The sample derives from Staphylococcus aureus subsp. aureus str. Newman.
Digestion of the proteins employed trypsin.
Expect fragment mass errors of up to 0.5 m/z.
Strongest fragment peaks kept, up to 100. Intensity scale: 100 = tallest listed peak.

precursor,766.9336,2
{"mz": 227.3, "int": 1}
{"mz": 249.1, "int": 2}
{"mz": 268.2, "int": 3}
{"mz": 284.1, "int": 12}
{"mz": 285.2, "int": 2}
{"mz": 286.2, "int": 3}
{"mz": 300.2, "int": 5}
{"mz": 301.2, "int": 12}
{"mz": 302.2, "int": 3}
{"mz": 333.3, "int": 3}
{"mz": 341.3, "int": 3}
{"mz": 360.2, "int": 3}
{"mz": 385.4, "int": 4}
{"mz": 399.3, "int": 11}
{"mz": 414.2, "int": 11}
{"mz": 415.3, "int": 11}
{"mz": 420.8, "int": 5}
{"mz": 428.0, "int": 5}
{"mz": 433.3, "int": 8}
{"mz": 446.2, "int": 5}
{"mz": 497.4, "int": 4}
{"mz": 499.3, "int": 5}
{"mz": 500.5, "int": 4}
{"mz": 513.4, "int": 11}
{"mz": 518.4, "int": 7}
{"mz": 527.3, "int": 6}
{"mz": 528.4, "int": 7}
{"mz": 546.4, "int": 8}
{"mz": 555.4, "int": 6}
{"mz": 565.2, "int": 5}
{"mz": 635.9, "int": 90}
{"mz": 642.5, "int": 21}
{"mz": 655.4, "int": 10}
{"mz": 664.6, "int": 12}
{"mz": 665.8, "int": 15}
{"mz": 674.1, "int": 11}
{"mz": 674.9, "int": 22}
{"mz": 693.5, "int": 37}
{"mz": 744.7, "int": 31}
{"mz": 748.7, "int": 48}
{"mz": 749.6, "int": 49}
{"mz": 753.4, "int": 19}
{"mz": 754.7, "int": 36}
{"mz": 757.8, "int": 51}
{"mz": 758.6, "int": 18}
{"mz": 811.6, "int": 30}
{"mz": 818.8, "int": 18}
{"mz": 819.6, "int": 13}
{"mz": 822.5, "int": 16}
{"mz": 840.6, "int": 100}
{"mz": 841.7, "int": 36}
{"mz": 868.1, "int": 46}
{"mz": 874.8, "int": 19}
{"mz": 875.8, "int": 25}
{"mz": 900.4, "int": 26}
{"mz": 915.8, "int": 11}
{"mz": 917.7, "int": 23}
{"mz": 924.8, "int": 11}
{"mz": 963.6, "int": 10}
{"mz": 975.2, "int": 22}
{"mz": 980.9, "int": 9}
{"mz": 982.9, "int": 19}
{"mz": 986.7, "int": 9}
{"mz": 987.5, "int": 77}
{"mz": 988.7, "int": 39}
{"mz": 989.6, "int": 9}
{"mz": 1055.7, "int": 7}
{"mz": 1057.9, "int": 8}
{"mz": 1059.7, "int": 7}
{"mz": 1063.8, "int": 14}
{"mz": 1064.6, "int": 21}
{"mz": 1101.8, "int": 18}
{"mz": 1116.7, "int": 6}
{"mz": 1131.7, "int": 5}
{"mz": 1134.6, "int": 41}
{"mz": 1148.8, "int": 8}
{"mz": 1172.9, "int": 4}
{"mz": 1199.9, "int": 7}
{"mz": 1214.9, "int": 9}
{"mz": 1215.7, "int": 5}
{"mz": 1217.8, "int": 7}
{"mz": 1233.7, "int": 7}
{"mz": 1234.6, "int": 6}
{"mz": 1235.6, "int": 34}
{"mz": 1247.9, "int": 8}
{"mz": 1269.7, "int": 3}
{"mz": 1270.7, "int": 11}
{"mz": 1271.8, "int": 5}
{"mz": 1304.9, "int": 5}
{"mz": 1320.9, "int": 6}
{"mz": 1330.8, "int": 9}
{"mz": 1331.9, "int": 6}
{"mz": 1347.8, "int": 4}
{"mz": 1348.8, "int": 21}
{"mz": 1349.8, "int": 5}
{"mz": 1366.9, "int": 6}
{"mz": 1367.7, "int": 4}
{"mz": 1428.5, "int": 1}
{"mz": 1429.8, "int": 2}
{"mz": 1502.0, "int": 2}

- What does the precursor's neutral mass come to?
  1531.853 Da, the result of (m/z minus 1.00728) times 2.

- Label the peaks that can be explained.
  - y2, 286.2
- y3, 385.4
- y7, 840.6
- y7 2+, 420.8
- y11 2+, 674.1
- b2, 301.2
- b3, 414.2
- b4, 527.3
- b5, 693.5
- b9, 1148.8
- b10, 1247.9
- b11, 1348.8
- y2-H2O, 268.2
- y7-H2O, 822.5
- y9-H2O, 1101.8
- b2-NH3, 284.1
- b9-NH3, 1131.7
- b11-H2O, 1330.8
- p-H2O 2+, 757.8
- y7 13C, 841.7
- b11 13C, 1349.8

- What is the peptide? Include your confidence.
  WNIIR[Label:13C(6)15N(4)]PPFNVTR[Label:13C(6)15N(4)]
Confidence in the match: confident, 99%